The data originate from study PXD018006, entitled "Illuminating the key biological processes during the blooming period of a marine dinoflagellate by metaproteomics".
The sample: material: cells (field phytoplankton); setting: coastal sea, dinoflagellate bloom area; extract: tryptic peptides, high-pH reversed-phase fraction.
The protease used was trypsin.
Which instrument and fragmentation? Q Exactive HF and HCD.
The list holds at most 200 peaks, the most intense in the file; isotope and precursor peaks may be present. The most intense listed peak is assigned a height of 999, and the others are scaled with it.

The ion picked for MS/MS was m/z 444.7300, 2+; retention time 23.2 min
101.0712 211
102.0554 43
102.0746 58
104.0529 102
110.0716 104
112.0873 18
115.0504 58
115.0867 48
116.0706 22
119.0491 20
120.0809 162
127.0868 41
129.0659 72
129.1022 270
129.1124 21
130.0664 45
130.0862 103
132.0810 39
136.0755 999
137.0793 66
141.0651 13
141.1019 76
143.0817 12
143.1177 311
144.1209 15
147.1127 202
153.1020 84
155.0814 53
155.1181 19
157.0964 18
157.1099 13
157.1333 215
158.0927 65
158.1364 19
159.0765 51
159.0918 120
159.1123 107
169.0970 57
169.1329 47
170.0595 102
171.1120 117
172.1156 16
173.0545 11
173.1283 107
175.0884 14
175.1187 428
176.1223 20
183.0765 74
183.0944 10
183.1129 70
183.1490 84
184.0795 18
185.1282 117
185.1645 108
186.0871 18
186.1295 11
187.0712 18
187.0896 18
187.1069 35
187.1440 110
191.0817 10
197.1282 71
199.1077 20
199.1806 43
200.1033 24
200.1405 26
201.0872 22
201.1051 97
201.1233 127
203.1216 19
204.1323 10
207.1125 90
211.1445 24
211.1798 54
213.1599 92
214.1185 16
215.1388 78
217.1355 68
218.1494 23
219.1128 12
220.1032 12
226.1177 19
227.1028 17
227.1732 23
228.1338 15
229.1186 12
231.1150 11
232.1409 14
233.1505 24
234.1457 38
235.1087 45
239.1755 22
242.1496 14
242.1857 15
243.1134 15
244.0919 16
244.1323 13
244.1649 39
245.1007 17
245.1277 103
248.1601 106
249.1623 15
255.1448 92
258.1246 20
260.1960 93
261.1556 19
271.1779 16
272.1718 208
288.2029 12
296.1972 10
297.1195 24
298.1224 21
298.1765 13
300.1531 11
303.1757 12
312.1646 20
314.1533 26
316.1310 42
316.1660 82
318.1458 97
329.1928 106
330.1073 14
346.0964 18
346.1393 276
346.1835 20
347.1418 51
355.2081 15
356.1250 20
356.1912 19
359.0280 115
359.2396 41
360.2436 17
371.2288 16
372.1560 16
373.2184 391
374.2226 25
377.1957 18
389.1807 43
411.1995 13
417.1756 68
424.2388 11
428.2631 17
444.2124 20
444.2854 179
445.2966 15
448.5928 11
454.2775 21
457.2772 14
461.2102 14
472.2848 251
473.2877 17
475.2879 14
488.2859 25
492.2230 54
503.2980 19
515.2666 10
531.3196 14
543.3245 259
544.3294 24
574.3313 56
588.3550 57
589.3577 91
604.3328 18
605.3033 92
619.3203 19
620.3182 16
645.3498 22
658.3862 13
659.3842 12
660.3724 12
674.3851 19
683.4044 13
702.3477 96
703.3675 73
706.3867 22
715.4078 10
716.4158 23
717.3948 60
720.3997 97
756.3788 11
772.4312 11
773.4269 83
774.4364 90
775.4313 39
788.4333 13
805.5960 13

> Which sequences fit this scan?
* [Gln->pyro-Glu]-QAYAVTPR: fairly confident

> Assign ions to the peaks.
175.1187 is y1; 272.1718 is y2; 373.2184 is y3; 472.2848 is y4; 543.3245 is y5; 706.3867 is y6; 183.0765 is b2; 346.1393 is b3; 417.1756 is b4; 157.1099 is y1-H2O; 158.0927 is y1-NH3; 255.1448 is y2-NH3; 355.2081 is y3-H2O; 356.1912 is y3-NH3; 454.2775 is y4-H2O; 228.1338 is y4-NH3^2+; 155.0814 is a2; 318.1458 is a3; 389.1807 is a4; 298.1765 is internal VTP; 101.0712 is imm(Q); 112.0873 is imm(R-NH3); 129.1124 is imm(R); 136.0755 is imm(Y); 137.0793 is imm(Y) M+1; 176.1223 is y1 M+1; 347.1418 is b3 M+1; 374.2226 is y3 M+1; 473.2877 is y4 M+1; 544.3294 is y5 M+1

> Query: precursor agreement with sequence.
The expected m/z is 444.7323, making the error -5.2 ppm.

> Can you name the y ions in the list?
y1, y2, y3, y4, y5 and y6.

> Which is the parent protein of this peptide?
Large ribosomal subunit protein uL4 C-terminal domain-containing protein (PCOR1329_LOCUS70599, A0ABN9WXH7, Prorocentrum cordatum), residues 51 to 58 (not unique: other genes encoding it, 2).